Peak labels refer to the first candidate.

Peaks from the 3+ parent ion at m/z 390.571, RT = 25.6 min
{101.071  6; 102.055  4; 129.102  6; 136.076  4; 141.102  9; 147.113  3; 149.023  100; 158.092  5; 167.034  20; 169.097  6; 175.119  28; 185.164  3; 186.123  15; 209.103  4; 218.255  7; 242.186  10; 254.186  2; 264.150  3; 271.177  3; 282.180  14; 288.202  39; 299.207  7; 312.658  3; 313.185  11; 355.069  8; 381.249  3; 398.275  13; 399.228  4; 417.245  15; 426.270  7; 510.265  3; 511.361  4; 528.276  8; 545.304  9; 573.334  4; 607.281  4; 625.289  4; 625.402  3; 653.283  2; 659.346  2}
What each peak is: imm. Q 101.071, imm. E 102.055, b2-18^2 141.102, y1-17 158.092, y1 175.119, y4-18^2 264.150, y2-17 271.177, b2-17 282.180, y2 288.202, b2 299.207, b3-17 381.249, b3 398.275, y3 417.245, b4 511.361, y4-17 528.276, y4 545.304, b5 625.402, y5 659.346
Putative IDs:
  [Carbamidomethyl]-IKVLNQELR (low)
  IK[Carbamidomethyl]VLNQELR (very low)
The site of the modification is ambiguous.

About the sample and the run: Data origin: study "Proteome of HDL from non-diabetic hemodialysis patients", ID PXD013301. Material from Homo sapiens was analysed. Experimental condition: material: HDL from plasma; clinical group: healthy control (potential kidney donor). The peptides come from proteins digested with trypsin. MS used: Q Exactive.